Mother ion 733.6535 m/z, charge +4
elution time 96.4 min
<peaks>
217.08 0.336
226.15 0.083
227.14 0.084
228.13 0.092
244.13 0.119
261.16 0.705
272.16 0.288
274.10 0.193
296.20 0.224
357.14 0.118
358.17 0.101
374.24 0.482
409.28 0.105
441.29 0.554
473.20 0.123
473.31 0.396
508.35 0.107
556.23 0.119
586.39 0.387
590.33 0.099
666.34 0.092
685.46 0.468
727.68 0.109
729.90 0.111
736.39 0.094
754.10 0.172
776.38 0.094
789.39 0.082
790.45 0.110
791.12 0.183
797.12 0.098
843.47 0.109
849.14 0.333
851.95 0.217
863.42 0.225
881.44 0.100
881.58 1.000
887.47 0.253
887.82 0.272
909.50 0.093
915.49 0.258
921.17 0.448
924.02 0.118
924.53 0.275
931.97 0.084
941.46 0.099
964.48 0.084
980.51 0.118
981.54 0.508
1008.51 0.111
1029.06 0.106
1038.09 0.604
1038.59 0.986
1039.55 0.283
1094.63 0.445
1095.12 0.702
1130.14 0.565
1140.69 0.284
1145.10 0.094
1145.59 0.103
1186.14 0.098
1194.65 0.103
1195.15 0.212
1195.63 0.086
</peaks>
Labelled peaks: 261.16 (y2); 374.24 (y3); 473.31 (y4); 586.39 (y5); 685.46 (y6); 881.58 (y8); 441.29 (y8^2); 1140.69 (y11); 924.02 (y17^2); 981.54 (y18^2); 1038.09 (y19^2); 1094.63 (y20^2); 1130.14 (y21^2); 849.14 (y24^3); 887.47 (y25^3); 921.17 (y26^3); 272.16 (b3); 244.13 (y2-NH3); 1029.06 (y19-H2O^2); 217.08 (internal TD); 228.13 (internal NL); 274.10 (internal TDG); 296.20 (internal PVV); 358.17 (internal GTQA); 409.28 (internal PVVL); 508.35 (internal PVVLV); 1038.59 (y19^2+i); 1095.12 (y20^2+i)
Assignment: GLTDGTQAIIDNLRDHAGTTPVVLVINK 99%
Modifications: none
Formula: C127H215N37O42
Mass error: +0.8 ppm
Bonds covered: 15 of 27
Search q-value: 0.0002
Protein: GTPase Era (era, A1AZ38)
Precursor neutral mass: 2930.585 Da
Stretches of unproven order: G1-L2, G5-Q7, N12-A17, G18-T20, P21-V22, N27-K28

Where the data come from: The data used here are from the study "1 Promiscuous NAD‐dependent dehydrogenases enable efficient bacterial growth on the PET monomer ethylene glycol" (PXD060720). Source species: Paracoccus denitrificans SD1. Experimental condition: material: cells. Enzyme used for proteolysis: trypsin. Precursors were fragmented using HCD; instrument: Orbitrap Exploris 480.